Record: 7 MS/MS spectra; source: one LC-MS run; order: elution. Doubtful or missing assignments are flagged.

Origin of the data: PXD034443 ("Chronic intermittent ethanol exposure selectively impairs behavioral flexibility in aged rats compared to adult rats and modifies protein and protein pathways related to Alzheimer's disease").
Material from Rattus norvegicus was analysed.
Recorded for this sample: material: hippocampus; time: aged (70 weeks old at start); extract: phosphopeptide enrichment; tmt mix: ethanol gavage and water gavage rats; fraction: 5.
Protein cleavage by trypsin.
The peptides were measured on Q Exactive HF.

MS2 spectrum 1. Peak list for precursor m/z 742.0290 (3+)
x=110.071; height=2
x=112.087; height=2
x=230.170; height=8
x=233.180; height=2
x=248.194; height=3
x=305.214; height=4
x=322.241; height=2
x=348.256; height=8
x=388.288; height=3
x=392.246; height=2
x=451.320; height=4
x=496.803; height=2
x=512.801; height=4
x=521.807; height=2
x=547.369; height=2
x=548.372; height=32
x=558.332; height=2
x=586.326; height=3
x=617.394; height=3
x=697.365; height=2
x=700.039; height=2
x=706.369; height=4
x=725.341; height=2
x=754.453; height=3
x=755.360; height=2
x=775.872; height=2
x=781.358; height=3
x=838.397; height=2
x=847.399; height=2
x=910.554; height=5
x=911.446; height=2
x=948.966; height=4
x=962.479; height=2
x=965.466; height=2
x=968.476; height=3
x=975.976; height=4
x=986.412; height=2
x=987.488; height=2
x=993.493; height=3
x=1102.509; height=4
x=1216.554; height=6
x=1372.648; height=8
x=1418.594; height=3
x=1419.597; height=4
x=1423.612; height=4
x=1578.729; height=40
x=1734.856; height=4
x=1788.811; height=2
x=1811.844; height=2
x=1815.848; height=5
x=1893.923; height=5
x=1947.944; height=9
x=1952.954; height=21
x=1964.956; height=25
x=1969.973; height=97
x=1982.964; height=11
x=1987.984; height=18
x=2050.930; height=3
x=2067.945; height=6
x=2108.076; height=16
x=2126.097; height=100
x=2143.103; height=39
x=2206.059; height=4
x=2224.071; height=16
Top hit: (tmtpro)-SGHESGQN(deam)NRHS(ph)PK(tmtpro) (confidence 0.85)
Assigned peaks: 451.32 y1; 548.37 y2; 392.25 b1; 586.33 b3; 987.49 b7; 1102.51 b8; 1216.55 b9; 1372.65 b10; 755.36 b11(2+); 617.39 y3-98; 754.45 y4-98; 910.55 y5-98; 512.80 y6-98(2+); 706.37 y10-98(2+); 1734.86 y13-98; 697.37 b4-18; 1578.73 b12-98; 838.40 b13-98(2+); 558.33 a3; 2224.07 parent; 110.07 immonium H; 112.09 immonium R-17; 305.21 whole tag

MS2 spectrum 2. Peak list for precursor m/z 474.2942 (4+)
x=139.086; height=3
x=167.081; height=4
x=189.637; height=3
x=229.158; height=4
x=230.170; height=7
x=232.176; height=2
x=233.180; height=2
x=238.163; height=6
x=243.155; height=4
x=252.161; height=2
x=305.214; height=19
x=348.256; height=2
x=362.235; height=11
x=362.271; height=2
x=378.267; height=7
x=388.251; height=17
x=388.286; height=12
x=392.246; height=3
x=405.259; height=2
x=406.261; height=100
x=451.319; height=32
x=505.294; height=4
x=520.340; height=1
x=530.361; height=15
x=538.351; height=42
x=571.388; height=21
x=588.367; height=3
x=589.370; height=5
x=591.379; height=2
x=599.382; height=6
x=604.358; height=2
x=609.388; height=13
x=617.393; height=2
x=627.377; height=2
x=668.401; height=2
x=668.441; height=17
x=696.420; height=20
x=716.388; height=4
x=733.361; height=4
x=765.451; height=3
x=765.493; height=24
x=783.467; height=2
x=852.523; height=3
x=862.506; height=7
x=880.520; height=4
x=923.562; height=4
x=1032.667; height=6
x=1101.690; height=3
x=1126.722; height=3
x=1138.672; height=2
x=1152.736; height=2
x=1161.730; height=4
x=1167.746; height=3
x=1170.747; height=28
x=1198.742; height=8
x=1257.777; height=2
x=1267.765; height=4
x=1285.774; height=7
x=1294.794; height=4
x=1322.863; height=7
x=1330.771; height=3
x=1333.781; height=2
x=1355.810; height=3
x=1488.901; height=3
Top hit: (tmtpro)-TPPK(tmtpro)S(-h2o)PSASK(tmtpro) (confidence 0.85)
Assigned peaks: 451.32 y1; 538.35 y2; 609.39 y3; 696.42 y4; 1294.79 y7; 1488.90 y9; 406.26 b1; 1032.67 b4; 1101.69 b5; 1198.74 b6; 1285.77 b7; 520.34 y2-18; 591.38 y3-18; 1267.77 b7-18; 378.27 a1; 1170.75 a6; 1257.78 a7; 139.09 int. S(-h2o)P-28; 167.08 int. S(-h2o)P; 530.36 int. PK(tmtpro); 599.38 int. PK(tmtpro)S(-h2o); 783.47 int. PK(tmtpro)S(-h2o)PS; 880.52 int. PPK(tmtpro)S(-h2o)PS; 305.21 whole tag

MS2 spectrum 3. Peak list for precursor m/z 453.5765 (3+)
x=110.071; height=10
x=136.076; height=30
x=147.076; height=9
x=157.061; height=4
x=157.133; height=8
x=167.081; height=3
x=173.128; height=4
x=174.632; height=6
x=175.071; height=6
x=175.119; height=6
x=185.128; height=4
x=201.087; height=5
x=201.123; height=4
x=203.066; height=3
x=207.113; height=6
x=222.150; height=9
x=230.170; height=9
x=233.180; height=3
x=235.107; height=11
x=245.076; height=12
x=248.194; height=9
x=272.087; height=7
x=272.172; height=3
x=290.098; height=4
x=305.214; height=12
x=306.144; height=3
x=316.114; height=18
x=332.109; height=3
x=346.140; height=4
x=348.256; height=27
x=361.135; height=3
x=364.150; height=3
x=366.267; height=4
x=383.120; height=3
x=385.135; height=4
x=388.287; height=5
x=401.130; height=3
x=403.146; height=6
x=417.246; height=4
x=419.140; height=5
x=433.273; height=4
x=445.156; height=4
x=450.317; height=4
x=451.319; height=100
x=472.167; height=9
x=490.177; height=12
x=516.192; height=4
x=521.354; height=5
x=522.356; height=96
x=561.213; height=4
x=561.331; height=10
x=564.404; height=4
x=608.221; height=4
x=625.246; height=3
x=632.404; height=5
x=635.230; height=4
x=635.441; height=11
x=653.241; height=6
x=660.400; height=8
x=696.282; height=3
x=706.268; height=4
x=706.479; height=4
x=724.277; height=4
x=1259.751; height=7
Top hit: SSDEAYAIAK(tmtpro) (confidence 0.99)
Assigned peaks: 451.32 y1; 522.36 y2; 635.44 y3; 706.48 y4; 175.07 b2; 290.10 b3; 419.14 b4; 490.18 b5; 653.24 b6; 724.28 b7; 157.06 b2-18; 272.09 b3-18; 401.13 b4-18; 472.17 b5-18; 635.23 b6-18; 706.27 b7-18; 147.08 a2; 625.25 a6; 696.28 a7; 157.13 int. AI-28; 185.13 int. AI; 201.09 int. EA; 203.07 int. SD; 207.11 int. AY-28; 235.11 int. AY; 245.08 int. DE; 306.14 int. AYA; 316.11 int. DEA; 332.11 int. SDE; 346.14 int. EAY-18; 364.15 int. EAY; 403.15 int. SDEA; 136.08 immonium Y; 305.21 whole tag

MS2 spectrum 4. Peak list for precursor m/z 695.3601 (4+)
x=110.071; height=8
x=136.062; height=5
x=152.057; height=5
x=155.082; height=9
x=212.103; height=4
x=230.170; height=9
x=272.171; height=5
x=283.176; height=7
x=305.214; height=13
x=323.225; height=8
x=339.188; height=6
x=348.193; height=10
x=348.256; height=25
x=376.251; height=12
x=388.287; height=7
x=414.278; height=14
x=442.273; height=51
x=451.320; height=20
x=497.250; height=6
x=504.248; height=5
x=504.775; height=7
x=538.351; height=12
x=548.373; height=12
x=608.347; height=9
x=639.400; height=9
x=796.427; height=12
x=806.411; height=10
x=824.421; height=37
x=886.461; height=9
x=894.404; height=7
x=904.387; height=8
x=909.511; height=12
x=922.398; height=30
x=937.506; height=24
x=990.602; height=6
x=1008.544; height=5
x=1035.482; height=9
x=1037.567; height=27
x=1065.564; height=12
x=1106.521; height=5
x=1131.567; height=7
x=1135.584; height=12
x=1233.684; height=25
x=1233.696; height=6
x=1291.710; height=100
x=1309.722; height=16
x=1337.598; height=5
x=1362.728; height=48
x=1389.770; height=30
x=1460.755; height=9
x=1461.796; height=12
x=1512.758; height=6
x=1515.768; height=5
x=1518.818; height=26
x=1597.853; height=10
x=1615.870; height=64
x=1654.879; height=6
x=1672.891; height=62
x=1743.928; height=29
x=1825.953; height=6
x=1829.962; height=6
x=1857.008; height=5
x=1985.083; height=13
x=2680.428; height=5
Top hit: (tmtpro)-HPS(ph)SQ(deam)LAGPGVEGGEGTQK(tmtpro)PR (confidence 0.90)
Assigned peaks: 272.17 y2; 990.60 y6; 1233.68 y9; 1362.73 y10; 1461.80 y11; 1518.82 y12; 1615.87 y13; 1672.89 y14; 1743.93 y15; 1857.01 y16; 442.27 b1; 922.40 b5; 1035.48 b6; 1106.52 b7; 1597.85 y13-18; 1654.88 y14-18; 608.35 b3-98; 348.19 b4-98(2+); 824.42 b5-98; 904.39 b5-18; 937.51 b6-98; 1008.54 b7-98; 504.78 b7-98(2+); 1065.56 b8-98; 414.28 a1; 894.40 a5; 155.08 int. GP; 212.10 int. GPG; 110.07 immonium H; 305.21 whole tag

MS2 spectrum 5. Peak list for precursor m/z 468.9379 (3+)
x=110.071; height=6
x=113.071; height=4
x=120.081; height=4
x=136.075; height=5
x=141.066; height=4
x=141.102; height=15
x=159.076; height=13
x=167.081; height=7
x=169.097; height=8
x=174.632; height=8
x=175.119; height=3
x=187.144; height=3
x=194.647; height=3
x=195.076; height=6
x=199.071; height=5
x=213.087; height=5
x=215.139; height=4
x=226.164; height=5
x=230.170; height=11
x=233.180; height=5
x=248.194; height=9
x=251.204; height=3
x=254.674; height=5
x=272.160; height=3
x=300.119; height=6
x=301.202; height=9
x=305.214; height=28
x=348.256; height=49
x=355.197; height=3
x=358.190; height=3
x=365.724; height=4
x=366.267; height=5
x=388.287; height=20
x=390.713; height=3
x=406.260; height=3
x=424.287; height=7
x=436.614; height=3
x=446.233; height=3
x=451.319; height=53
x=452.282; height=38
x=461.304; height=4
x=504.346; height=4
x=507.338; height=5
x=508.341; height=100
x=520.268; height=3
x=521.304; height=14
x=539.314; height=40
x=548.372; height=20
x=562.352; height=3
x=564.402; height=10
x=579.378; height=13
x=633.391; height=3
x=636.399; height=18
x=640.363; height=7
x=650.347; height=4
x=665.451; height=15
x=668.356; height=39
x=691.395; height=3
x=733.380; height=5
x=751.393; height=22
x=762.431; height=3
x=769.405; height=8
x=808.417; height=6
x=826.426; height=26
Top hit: (tmtpro)-FSETGAGK(tmtpro) (confidence 0.99)
Assigned peaks: 451.32 y1; 226.16 y1(2+); 508.34 y2; 254.67 y2(2+); 579.38 y3; 636.40 y4; 452.28 b1; 539.31 b2; 668.36 b3; 769.41 b4; 826.43 b5; 562.35 y3-17; 521.30 b2-18; 650.35 b3-18; 751.39 b4-18; 808.42 b5-18; 424.29 a1; 640.36 a3; 141.07 int. TG-18; 159.08 int. TG; 120.08 immonium F; 305.21 whole tag

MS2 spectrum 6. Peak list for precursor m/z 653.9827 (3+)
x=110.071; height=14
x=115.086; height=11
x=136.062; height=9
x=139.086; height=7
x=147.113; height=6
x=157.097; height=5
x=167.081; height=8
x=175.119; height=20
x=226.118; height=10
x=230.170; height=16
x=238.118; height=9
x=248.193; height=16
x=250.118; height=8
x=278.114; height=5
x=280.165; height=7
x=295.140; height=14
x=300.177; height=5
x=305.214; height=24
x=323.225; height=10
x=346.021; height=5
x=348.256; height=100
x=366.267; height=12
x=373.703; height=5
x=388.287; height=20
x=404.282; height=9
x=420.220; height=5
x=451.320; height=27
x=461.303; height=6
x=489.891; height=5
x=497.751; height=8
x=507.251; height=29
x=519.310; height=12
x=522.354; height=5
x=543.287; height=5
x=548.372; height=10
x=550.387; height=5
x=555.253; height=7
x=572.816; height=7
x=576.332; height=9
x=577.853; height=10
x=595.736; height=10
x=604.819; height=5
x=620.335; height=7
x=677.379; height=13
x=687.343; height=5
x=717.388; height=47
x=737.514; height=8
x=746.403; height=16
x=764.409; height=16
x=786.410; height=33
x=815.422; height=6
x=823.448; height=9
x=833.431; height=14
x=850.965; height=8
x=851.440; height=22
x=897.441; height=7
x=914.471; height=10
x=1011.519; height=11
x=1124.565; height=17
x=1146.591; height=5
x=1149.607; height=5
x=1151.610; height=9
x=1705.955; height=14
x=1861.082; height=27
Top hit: (tmtpro)-VN(deam)GTSSPQS(ph)PLSTSGR (confidence 0.90)
Assigned peaks: 175.12 y1; 420.22 y4; 507.25 y5; 620.34 y6; 717.39 y7; 555.25 y10(2+); 404.28 b1; 519.31 b2; 576.33 b3; 677.38 b4; 764.41 b5; 851.44 b6; 786.41 y8-98; 914.47 y9-98; 1011.52 y10-98; 746.40 b5-18; 833.43 b6-18; 823.45 a6; 305.21 whole tag

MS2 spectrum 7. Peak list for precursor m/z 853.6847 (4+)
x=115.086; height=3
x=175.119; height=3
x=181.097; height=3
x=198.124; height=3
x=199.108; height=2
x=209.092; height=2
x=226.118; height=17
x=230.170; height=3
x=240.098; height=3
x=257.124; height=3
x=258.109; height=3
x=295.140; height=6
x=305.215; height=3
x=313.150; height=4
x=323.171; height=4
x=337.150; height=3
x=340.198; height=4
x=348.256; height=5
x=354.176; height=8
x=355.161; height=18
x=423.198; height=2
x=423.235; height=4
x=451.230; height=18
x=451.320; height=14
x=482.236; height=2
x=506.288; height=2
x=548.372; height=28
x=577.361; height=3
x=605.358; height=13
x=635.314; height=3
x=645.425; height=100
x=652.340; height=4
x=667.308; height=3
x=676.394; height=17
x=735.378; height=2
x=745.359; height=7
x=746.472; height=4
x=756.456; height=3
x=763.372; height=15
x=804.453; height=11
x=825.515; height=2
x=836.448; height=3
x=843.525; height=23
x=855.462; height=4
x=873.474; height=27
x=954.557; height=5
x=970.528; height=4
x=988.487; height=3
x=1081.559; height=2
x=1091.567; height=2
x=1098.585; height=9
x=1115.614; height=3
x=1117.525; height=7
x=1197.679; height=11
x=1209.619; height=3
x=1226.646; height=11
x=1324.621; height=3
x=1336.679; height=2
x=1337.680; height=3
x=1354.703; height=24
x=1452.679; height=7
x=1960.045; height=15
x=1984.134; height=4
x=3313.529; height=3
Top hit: (tmtpro)-GSGVAQS(ph)PQQQPPQQPSQPQ(deam)QPTPPK(tmtpro) (confidence 0.50) or (tmtpro)-GSGVAQS(ph)PQQQPPQQPSQPQQ(deam)PTPPK(tmtpro) (confidence 0.35)
Assigned peaks, assuming the first: 451.32 y1; 548.37 y2; 645.43 y3; 746.47 y4; 843.53 y5; 1197.68 y8; 1960.05 y15; 763.37 y25(4+); 506.29 b3; 605.36 b4; 676.39 b5; 804.45 b6; 1324.62 b10; 1452.68 b11; 825.52 y5-18; 954.56 y6-17; 873.47 b7-98; 970.53 b8-98; 1098.59 b9-98; 1226.65 b10-98; 1354.70 b11-98; 577.36 a4; 181.10 int. PT-18; 198.12 int. PQ-28; 199.11 int. PT; 226.12 int. PQ; 257.12 int. QQ; 258.11 int. Q(deam)Q; 295.14 int. QPS-18; 313.15 int. QPS; 323.17 int. QPP; 354.18 int. PQQ; 355.16 int. QPQ(deam); 451.23 int. QQPP; 482.24 int. PQQQ; 635.31 int. PPQQPS; 667.31 int. PSQPQ(deam)Q; 305.22 whole tag